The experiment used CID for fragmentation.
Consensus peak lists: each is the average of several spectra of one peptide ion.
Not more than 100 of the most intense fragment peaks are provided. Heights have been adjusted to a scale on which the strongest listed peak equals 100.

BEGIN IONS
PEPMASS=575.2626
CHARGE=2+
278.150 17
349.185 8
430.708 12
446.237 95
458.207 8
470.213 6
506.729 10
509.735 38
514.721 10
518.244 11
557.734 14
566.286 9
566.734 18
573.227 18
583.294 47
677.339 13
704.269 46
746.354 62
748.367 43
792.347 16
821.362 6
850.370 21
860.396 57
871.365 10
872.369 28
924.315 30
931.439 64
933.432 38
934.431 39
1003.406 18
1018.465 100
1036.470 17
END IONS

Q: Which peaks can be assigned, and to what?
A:
m/z 278.150: y2
m/z 349.185: y3
m/z 446.237: y4
m/z 583.294: y5
m/z 746.354: y6
m/z 860.396: y7
m/z 931.439: y8
m/z 1018.465: y9
m/z 509.735: y9^2
m/z 704.269: b6
m/z 872.369: b8
m/z 1003.406: b9

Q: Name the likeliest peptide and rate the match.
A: MSANYHPAMK (prob. 99%)

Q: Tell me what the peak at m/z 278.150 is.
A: At m/z 278.150 the ion is y2, which denotes the last 2 residues (MK), charge 1+.